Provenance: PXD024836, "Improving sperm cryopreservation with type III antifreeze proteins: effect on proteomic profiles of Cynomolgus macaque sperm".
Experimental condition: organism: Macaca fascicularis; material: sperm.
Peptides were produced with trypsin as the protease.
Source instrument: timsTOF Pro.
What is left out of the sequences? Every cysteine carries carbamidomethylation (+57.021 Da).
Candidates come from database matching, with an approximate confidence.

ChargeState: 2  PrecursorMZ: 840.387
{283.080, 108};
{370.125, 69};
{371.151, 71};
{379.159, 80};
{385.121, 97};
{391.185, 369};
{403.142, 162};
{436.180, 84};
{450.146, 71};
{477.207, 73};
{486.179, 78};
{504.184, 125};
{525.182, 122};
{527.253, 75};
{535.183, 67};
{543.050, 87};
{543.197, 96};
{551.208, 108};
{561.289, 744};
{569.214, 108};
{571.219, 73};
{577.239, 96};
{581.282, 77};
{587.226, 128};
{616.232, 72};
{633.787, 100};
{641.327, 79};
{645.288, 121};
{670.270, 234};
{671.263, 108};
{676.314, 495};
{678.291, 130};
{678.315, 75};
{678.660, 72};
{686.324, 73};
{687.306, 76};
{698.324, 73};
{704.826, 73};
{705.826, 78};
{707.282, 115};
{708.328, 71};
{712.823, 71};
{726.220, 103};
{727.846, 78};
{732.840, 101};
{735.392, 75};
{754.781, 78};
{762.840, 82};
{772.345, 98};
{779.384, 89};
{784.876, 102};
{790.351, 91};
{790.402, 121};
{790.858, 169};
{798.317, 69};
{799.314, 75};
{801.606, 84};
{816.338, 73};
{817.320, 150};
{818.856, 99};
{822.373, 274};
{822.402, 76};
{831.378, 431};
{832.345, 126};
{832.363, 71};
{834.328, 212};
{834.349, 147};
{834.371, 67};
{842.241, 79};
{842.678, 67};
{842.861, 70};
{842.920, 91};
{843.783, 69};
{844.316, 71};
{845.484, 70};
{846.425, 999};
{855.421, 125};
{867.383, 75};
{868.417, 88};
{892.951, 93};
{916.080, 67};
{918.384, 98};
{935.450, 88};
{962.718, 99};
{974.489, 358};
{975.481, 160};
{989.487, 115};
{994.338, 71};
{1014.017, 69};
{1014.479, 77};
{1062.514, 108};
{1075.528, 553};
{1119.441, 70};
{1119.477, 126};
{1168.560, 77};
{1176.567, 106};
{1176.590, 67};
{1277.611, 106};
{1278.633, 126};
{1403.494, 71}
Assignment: TDGETTTQGLDGLSER
Confidence: 90%
Calculated mass: 1678.7646 Da
Bond coverage: 8 of 15
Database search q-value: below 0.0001
Precursor neutral mass: 1678.759 Da
Cleavage: one end was not made by the enzyme
Residues whose order the peaks leave open: T1-E4, G9-L10, G12-L13, S14-R16
Peak identities:
m/z 391.185: y3
m/z 403.142: b4
m/z 486.179: b5-H2O
m/z 504.184: b5
m/z 561.289: y5
m/z 587.226: b6-H2O
m/z 676.314: y6
m/z 816.338: b8-H2O
m/z 817.320: b8-NH3
m/z 831.378: prec-H2O²⁺
m/z 834.349: b8
m/z 846.425: y8
m/z 974.489: y9
m/z 1075.528: y10
m/z 1119.477: b11
m/z 1176.590: y11
m/z 1277.611: y12